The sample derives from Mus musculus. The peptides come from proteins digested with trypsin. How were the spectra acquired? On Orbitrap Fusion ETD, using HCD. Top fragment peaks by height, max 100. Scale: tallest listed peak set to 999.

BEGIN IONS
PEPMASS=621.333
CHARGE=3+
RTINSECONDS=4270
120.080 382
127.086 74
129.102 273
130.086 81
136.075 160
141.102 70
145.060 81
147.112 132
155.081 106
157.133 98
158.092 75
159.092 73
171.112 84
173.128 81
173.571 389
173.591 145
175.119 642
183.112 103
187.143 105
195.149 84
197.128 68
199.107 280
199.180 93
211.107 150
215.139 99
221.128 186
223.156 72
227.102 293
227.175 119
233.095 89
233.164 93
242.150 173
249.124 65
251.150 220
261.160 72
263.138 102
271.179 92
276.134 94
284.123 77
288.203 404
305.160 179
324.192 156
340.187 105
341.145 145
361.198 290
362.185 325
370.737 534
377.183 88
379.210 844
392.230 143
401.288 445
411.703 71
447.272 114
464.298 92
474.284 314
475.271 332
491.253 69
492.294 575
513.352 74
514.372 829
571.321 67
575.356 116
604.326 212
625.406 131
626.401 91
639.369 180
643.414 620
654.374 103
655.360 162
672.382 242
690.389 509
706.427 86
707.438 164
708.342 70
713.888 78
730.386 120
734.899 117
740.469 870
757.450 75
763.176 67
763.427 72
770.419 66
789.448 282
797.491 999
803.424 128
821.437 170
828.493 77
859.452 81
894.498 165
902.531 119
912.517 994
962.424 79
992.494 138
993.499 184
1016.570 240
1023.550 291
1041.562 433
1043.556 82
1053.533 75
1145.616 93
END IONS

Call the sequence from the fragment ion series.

A precursor at m/z 621.333 with charge 3+ means a neutral mass of 1860.977 Da.

The y ladder begins at 19.018 (water plus a proton) and is read from the C-terminus:
y1 175.119: +156.101 = R
y2 288.203: +113.084 = L/I
y3 401.288: +113.085 = L/I
y4 514.372: +113.084 = L/I
y5 643.414: +129.042 = E
y6 740.469: +97.055 = P
y7 797.491: +57.022 = G
y8 912.517: +115.026 = maybe D
y9 1041.562: +129.045 = E
Between the last y ion and the whole peptide (MH+): 820.42 = residues not identified by this step

Take a proton (1.007) as the start and read the b series from the N-terminus:
b2 242.150: +241.143 = maybe L/I + Q; order not shown
b3 379.210: +137.060 = H
b4 492.294: +113.084 = L/I
b6 690.389: +198.095 = maybe P + T; order not shown
b7 821.437: +131.048 = M

Reading, N- to C-terminus: [gap 241.143]HL[gap 198.095]ME[gap 115.026]GPELLLR (unresolved stretches are given as masses). L stands for leucine or isoleucine, which have the same mass.

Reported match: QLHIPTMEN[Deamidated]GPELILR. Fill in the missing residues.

241.143 = QL (calculated 241.143)
198.095 = PT (calculated 198.100)
115.026 = N[Deamidated] (calculated 115.027)
The whole peptide comes to 1860.977 Da, against 1860.977 measured.

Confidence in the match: 0.99
Interpreted peaks: 127.086 -> internal GP-CO; 155.081 -> internal GP; 158.092 -> y1-NH3+; 171.112 -> internal PT-CO; 175.119 -> y1+; 199.107 -> internal PT; 199.180 -> internal LI-CO; 223.156 -> internal LH-CO; 227.102 -> internal PE; 227.175 -> internal LI; 233.095 -> internal TM; 242.150 -> b2+; 251.150 -> internal LH; 271.179 -> y2-NH3+; 284.123 -> internal GPE; 288.203 -> y2+; 340.187 -> internal PEL; 361.198 -> b3-H2O+; 362.185 -> b3-NH3+; 370.737 -> y6++; 379.210 -> b3+; 401.288 -> y3+; 464.298 -> a4+; 474.284 -> b4-H2O+; 475.271 -> b4-NH3+; 492.294 -> b4+; 514.372 -> y4+; 625.406 -> y5-H2O+; 643.414 -> y5+; 672.382 -> b6-H2O+; 690.389 -> b6+; 740.469 -> y6+; 797.491 -> y7+; 803.424 -> b7-H2O+; 821.437 -> b7+; 894.498 -> y8-H2O+; 912.517 -> y8+; 1023.550 -> y9-H2O+; 1041.562 -> y9+